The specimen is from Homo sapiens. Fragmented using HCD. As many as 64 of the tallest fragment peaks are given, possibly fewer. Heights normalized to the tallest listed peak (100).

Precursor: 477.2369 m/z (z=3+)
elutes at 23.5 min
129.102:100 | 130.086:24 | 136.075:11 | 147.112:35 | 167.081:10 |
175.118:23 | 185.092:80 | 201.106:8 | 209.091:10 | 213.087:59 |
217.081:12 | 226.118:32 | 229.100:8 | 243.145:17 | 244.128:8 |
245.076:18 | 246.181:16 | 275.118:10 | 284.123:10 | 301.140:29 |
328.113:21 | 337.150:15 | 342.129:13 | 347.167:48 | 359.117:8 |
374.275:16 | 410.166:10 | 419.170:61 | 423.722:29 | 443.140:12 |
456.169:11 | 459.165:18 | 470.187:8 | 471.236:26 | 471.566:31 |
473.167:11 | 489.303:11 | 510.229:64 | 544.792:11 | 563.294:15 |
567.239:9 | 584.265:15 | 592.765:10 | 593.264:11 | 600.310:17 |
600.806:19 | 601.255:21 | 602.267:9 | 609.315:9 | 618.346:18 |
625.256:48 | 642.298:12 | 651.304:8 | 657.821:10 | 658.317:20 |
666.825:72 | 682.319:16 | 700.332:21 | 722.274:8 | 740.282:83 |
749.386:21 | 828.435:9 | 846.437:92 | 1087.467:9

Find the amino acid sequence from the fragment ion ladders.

For precursor m/z 477.2369 and charge 3+: neutral mass 1428.689 Da.

y series from the C-terminal end, starting value H2O + H+ (19.018):
y1 147.112: +128.094 = K
y2 246.181: +99.069 = V
y3 374.275: +128.094 = K
y4 489.303: +115.028 = D
y5 618.346: +129.043 = E
y6 749.386: +131.040 = M
y7 846.437: +97.051 = P
From: last y ion; to: whole peptide (MH+); difference: 583.26 = residues left unassigned

For the b series, read from the N-terminus and start from a proton (1.007):
b2 213.087: +212.080 = possibly D + P
b3 342.129: +129.042 = E
b4 456.169: +114.040 = N
b5 584.265: +128.096 = K

Reading, N- to C-terminus: [gap 212.080]ENKPMEDKVK (unresolved stretches are given as masses).

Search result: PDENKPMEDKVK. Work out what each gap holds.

- PD: calculated 212.080, observed 212.080
Its calculated mass is 1428.692 Da, and the precursor gives 1428.689.

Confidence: secure
Assignments:
| m/z | ion |
|---|---|
| 129.102 | y1-H2O+ |
| 130.086 | y1-NH3+ |
| 147.112 | y1+ |
| 185.092 | a2+ |
| 201.106 | internal PM-CO |
| 213.087 | b2+ |
| 217.081 | internal DE-CO |
| 229.100 | internal PM |
| 243.145 | internal NK |
| 244.128 | internal DK |
| 245.076 | internal DE |
| 246.181 | y2+ |
| 284.123 | b5-NH3++ |
| 342.129 | b3+ |
| 359.117 | internal DEN |
| 374.275 | y3+ |
| 423.722 | y7++ |
| 456.169 | b4+ |
| 471.236 | prec-H2O+++ |
| 471.566 | prec-NH3+++ |
| 473.167 | internal PMED |
| 489.303 | y4+ |
| 544.792 | y9++ |
| 567.239 | b5-NH3+ |
| 584.265 | b5+ |
| 592.765 | b10++ |
| 593.264 | b10++ iso1 |
| 600.310 | y10-H2O++ |
| 609.315 | y10++ |
| 618.346 | y5+ |
| 642.298 | b11++ |
| 657.821 | y11-H2O++ |
| 658.317 | y11-NH3++ |
| 666.825 | y11++ |
| 700.332 | internal PMEDKV |
| 749.386 | y6+ |
| 828.435 | y7-H2O+ |
| 846.437 | y7+ |
Likely co-fragmented peptide: DPDDYGDR (2+, m/z 476.68): y1+ 175.118, b3+ 328.113, y3+ 347.167, b4+ 443.140, y4+ 510.229, y5+ 625.256, y6+ 740.282